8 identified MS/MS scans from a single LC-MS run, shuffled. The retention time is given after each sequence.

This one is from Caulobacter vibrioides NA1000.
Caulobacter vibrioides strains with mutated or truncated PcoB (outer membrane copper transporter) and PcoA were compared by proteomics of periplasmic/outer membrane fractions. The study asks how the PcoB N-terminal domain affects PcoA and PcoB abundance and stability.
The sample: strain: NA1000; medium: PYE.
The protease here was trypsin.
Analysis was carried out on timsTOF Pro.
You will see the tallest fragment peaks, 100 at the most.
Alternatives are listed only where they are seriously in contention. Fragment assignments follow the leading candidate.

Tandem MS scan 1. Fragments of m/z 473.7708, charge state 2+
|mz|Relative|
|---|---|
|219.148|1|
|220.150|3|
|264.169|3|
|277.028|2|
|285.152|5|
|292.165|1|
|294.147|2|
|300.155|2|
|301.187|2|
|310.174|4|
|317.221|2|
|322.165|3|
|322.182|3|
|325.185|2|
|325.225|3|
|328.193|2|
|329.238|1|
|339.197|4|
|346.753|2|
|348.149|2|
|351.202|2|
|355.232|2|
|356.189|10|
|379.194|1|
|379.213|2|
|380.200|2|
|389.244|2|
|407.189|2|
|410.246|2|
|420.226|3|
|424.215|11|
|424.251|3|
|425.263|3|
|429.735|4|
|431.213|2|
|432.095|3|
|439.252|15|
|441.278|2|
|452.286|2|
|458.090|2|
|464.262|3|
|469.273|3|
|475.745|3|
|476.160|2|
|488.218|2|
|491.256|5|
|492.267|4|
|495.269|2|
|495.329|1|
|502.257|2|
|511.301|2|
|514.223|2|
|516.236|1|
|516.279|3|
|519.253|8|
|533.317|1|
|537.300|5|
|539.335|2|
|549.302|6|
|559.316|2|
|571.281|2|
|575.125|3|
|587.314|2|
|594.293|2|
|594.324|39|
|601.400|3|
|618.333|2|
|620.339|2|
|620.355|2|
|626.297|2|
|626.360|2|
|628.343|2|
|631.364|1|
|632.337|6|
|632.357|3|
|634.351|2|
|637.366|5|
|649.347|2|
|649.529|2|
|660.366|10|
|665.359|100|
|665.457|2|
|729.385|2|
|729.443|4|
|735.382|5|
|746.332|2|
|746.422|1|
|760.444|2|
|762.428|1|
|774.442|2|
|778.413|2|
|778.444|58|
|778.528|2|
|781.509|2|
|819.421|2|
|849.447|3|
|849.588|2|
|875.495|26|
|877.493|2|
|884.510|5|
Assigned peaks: 310.174 (y2 +YK); 424.215 (y3 +N); 537.300 (y4 +L); 594.324 (y5 +G); 665.359 (y6 +A); 778.444 (y7 +I); 875.495 (y8 +P); 410.246 (b5); 637.366 (b7 +LN); 292.165 (y2-H2O); 407.189 (y3-NH3); 429.735 (y8-NH3 2+); 264.169 (b3-H2O); 620.339 (b7-NH3); 285.152 (int(GLN)); 355.232 (int(IAGL)); 356.189 (int(AGLN)); 452.286 (int(PIAGL))
Peptide call: APIAGLNYK
Assignment confidence: 99%
Other candidates: none
RT: 26.0 min

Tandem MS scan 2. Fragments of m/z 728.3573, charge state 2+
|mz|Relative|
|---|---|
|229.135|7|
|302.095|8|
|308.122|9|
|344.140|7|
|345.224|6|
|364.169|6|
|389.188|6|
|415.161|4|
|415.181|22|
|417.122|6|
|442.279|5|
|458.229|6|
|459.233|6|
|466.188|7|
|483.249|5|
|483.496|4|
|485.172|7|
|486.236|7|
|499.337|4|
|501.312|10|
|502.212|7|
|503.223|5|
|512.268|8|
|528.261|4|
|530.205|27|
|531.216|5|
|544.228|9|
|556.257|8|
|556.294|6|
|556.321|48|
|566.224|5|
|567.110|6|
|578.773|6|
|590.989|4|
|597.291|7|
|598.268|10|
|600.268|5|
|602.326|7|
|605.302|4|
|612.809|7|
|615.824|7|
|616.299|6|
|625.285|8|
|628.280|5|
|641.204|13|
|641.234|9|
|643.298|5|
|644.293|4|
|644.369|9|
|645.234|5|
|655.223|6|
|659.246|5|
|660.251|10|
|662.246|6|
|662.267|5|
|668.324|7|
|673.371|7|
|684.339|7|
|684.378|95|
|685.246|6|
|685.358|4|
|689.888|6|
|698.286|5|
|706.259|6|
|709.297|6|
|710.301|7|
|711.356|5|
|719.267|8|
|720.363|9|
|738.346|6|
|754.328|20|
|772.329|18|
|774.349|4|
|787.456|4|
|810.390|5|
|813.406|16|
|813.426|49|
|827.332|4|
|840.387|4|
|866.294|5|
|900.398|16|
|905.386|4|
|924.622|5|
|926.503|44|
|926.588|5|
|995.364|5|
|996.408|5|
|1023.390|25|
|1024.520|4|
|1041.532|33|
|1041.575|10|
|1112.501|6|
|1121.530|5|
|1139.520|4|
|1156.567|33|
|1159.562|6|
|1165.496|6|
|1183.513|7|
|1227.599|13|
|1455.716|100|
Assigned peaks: 345.224 (y3 +AVR); 442.279 (y4 +P); 556.321 (y6 +GG); 684.378 (y7 +Q); 813.426 (y8 +Q[Deamidated]); 926.503 (y9 +L); 1041.532 (y10 +D); 1156.567 (y11 +D); 578.773 (y11 2+); 1227.599 (y12 +A); 415.181 (b4); 530.205 (b5 +D); 643.298 (b6 +L); 772.329 (b7 +Q[Deamidated]); 900.398 (b8 +Q); 1024.520 (y10-NH3); 512.268 (y10-H2O 2+); 1139.520 (y11-NH3); 605.302 (y12-H2O 2+); 625.285 (b6-H2O); 754.328 (b7-H2O); 996.408 (b10-H2O); 1165.496 (b12-NH3); 502.212 (a5); 1455.716 (precursor); 417.122 (int(DADD))
Peptide call: LDADDLQ[Deamidated]QGGPAVR
Assignment confidence: 98%
Other candidates: none
RT: 26.3 min

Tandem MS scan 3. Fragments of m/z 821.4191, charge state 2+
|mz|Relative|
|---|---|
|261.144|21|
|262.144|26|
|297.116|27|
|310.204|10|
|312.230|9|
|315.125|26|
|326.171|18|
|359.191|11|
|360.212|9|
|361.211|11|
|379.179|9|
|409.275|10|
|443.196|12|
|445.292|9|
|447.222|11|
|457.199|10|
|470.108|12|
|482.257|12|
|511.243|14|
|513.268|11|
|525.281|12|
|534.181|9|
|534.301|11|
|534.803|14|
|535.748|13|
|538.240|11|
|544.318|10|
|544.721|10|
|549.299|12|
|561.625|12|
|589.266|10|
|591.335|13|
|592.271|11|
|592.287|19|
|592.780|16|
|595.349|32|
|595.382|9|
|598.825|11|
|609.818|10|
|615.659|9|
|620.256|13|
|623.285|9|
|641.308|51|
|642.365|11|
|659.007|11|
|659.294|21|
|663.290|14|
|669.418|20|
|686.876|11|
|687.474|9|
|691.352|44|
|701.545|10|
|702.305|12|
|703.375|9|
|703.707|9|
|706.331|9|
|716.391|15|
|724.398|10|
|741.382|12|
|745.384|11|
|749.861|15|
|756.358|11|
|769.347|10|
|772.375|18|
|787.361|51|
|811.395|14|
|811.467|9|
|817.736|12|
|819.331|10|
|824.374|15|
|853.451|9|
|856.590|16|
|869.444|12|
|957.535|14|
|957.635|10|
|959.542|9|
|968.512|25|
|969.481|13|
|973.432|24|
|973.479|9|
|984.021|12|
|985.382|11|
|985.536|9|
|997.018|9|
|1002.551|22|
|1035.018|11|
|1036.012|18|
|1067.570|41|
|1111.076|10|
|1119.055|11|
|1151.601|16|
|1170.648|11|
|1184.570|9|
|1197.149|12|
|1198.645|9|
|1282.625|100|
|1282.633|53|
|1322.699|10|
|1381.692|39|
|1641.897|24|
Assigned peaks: 261.144 (y2 +IE); 360.212 (y3 +V); 669.418 (y6 +PLV); 1002.551 (y9 +FGE); 315.125 (b3 +DAQ); 511.243 (b5 +PV); 787.361 (b7 +EF); 973.432 (b9 +GE); 1282.633 (b12 +PLV); 1381.692 (b13 +V); 297.116 (b3-H2O); 769.347 (b7-H2O)
Peptide call: DAQPVEFGEPLVVIE
Assignment confidence: 99%
Other candidates: none
RT: 55.5 min

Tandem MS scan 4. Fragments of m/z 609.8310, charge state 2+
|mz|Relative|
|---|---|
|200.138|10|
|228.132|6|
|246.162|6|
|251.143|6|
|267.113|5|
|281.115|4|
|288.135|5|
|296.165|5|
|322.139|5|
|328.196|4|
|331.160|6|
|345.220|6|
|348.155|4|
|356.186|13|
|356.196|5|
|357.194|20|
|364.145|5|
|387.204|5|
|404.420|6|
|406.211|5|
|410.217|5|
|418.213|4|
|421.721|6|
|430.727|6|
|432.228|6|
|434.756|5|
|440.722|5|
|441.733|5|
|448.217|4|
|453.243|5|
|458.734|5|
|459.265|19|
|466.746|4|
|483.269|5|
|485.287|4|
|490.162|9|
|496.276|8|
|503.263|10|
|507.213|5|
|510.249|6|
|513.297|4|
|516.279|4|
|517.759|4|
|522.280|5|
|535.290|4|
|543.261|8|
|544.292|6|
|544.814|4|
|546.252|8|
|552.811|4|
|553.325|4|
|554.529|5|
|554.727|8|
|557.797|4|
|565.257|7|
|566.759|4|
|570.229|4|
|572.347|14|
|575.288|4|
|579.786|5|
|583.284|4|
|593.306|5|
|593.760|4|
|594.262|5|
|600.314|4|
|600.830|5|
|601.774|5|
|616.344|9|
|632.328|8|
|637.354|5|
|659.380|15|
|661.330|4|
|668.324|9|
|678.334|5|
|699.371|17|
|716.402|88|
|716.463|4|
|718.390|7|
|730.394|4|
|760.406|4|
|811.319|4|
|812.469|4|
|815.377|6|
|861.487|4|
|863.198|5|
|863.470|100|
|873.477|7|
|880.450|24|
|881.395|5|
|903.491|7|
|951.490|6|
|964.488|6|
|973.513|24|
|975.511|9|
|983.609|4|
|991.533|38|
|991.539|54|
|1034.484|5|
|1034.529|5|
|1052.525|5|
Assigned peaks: 345.220 (y3 +IGR); 459.265 (y4 +N); 572.347 (y5 +L); 659.380 (y6 +S); 716.402 (y7 +G); 863.470 (y8 +F); 991.533 (y9 +Q); 496.276 (y9 2+); 552.811 (y10 2+ +I); 228.132 (b2 +NI); 356.196 (b3 +Q); 503.263 (b4 +F); 760.406 (b7 +GSL); 699.371 (y7-NH3); 973.513 (y9-H2O); 544.292 (y10-NH3 2+); 543.261 (b5-NH3); 200.138 (a2); 328.196 (a3); 600.830 (precursor-H2O 2+)
Peptide call: NIQFGSLNIGR
Assignment confidence: 99%
Other candidates: none
RT: 39.7 min

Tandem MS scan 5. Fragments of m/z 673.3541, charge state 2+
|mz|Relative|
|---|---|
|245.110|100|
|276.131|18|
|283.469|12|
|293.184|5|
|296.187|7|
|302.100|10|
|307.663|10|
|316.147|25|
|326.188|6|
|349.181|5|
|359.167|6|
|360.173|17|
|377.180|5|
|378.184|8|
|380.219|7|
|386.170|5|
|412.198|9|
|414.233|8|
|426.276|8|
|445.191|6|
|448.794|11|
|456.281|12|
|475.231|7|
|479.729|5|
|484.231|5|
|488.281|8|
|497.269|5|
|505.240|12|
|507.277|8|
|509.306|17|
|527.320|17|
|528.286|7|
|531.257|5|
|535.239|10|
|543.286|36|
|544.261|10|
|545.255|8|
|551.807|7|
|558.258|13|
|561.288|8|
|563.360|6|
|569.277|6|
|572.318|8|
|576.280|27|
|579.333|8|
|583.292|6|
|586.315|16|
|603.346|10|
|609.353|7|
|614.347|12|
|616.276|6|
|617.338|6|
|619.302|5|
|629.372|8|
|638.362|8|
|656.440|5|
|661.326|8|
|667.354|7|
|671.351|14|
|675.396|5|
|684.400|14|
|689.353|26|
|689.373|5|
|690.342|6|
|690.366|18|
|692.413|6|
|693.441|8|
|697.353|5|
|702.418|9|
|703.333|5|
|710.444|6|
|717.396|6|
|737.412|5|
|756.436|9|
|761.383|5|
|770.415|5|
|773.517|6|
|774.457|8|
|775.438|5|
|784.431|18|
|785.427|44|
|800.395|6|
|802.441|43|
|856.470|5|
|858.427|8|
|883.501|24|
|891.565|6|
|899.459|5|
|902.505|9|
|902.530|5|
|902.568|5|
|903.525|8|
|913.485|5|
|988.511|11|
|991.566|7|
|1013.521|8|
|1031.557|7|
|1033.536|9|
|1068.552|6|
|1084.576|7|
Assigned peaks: 245.110 (y2 +PE); 316.147 (y3 +A); 445.191 (y4 +E); 544.261 (y5 +V); 770.415 (y7 +LI); 475.231 (b4); 576.280 (b5 +T); 689.353 (b6 +L); 802.441 (b7 +I); 558.258 (b5-H2O); 671.351 (b6-H2O); 784.431 (b7-H2O); 785.427 (b7-NH3); 883.501 (b8-H2O); 1013.521 (b9-NH3); 1084.576 (b10-NH3); 359.167 (int(FQT-H2O)); 377.180 (int(FQT)); 456.281 (int(QTLI)); 505.240 (int(QFQT))
Peptide call: AQFQTLIVEAPE
Assignment confidence: 99%
Other candidates: none
RT: 44.6 min

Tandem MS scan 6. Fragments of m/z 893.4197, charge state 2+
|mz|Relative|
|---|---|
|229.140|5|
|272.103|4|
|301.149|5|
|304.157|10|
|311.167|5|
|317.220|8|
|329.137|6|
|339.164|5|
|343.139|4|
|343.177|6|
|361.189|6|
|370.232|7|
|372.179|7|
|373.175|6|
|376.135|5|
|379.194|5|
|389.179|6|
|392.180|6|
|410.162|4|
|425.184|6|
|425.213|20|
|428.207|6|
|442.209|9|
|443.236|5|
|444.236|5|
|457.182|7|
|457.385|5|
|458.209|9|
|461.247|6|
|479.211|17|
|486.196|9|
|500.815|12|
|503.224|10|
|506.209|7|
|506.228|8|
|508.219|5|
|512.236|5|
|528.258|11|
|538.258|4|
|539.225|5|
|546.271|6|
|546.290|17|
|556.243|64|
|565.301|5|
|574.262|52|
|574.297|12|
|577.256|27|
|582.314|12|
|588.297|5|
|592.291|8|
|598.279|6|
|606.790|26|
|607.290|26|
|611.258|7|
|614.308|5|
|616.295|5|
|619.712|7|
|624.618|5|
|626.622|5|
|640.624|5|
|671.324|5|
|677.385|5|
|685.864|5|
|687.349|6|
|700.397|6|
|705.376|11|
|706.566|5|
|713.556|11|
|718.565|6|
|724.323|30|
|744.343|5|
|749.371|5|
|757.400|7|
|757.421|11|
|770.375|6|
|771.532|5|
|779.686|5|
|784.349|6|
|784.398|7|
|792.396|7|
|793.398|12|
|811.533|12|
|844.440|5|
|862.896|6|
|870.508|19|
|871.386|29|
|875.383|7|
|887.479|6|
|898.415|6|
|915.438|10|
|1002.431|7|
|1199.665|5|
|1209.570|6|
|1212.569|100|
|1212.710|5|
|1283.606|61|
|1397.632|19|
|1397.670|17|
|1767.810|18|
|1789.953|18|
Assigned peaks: 304.157 (y2 +RE); 506.228 (y4 +SD); 577.256 (y5 +A); 724.323 (y6 +F); 871.386 (y7 +F); 1002.431 (y8 +M); 1212.569 (y10 +PI); 606.790 (y10 2+); 1283.606 (y11 +A); 1397.670 (y12 +N); 389.179 (b4); 503.224 (b5 +N); 574.262 (b6 +A); 671.324 (b7 +P); 784.398 (b8 +I); 915.438 (b9 +M); 1209.570 (b11 +FF); 598.279 (y10-NH3 2+); 272.103 (b3-H2O); 486.196 (b5-NH3); 898.415 (b9-NH3); 361.189 (a4); 546.271 (a6); 301.149 (int(SVN)); 607.290 (y10 2+ iso1)
Peptide call: AMSVNAPIMFFASDRE
Assignment confidence: 99%
Other candidates: none
RT: 53.2 min

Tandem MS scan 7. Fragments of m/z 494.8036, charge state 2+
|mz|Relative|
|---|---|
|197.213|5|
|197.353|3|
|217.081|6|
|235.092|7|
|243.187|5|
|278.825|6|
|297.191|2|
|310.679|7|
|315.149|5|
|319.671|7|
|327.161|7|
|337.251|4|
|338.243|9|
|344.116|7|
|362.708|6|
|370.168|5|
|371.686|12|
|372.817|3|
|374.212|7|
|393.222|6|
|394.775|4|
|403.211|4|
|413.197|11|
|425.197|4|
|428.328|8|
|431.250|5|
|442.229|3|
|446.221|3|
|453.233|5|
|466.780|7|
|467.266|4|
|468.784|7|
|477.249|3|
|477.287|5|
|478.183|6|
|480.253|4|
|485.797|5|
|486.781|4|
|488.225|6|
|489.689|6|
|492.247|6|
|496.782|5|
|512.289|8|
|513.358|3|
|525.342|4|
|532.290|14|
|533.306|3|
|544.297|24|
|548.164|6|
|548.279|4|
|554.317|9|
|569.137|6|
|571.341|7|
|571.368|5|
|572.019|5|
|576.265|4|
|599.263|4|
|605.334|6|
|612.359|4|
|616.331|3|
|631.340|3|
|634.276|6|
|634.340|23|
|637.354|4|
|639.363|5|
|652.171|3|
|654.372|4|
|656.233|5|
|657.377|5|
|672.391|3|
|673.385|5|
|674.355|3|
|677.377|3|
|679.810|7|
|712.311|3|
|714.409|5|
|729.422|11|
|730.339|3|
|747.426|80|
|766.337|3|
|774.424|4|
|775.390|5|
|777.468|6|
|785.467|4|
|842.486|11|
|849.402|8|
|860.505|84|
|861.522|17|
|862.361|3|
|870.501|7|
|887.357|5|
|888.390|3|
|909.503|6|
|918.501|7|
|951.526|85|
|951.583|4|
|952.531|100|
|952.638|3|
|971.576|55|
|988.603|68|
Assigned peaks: 634.340 (y6); 747.426 (y7 +L); 374.212 (y7 2+); 860.505 (y8 +L); 571.341 (b5); 672.391 (b6 +T); 785.467 (b7 +L); 842.486 (b8 +G); 616.331 (y6-H2O); 729.422 (y7-H2O); 338.243 (b3-NH3); 554.317 (b5-NH3); 654.372 (b6-H2O); 485.797 (precursor-H2O 2+); 988.603 (precursor)
Peptide call: KLLTDTLGK
Assignment confidence: 99%
Other candidates: none
RT: 23.8 min

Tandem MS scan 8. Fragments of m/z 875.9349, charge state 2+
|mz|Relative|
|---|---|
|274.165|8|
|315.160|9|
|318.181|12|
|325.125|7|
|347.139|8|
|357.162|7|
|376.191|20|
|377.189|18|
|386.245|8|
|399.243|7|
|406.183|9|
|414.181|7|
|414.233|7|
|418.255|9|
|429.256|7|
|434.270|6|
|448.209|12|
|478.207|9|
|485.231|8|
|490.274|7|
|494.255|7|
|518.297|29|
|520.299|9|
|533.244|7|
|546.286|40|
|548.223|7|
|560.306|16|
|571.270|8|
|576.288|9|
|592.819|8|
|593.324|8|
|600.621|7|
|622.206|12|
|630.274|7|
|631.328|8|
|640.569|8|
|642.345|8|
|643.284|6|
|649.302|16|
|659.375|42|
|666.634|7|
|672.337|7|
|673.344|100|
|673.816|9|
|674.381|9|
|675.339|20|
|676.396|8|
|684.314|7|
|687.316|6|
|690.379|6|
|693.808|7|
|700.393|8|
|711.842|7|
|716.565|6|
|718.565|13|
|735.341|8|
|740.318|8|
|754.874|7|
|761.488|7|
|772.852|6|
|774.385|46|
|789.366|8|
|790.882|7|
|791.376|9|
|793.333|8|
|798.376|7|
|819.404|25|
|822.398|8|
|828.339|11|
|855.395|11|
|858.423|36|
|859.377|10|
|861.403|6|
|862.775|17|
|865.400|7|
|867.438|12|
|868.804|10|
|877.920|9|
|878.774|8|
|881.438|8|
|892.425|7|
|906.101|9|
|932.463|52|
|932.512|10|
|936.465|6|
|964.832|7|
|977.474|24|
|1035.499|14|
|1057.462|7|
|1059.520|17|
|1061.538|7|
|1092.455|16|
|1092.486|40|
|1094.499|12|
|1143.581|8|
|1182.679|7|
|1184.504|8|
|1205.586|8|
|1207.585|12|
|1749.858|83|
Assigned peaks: 576.288 (y4); 673.344 (y5 +P); 774.385 (y6 +T); 932.463 (y8 +GT); 1092.486 (y9 +C[Carbamidomethyl]); 1205.586 (y10 +L); 790.882 (y13 2+ +FVQ[Deamidated]); 318.181 (b3 +VAF); 546.286 (b5 +VQ[Deamidated]); 659.375 (b6 +L); 819.404 (b7 +C[Carbamidomethyl]); 977.474 (b9 +GT); 399.243 (b4-H2O); 642.345 (b6-NH3); 858.423 (b8-H2O); 518.297 (a5); 791.376 (y13 2+ iso1)
Peptide call: VAFVQ[Deamidated]LC[Carbamidomethyl]GTTPC[Carbamidomethyl]QLR
Assignment confidence: 95%
Other candidates: none
RT: 39.9 min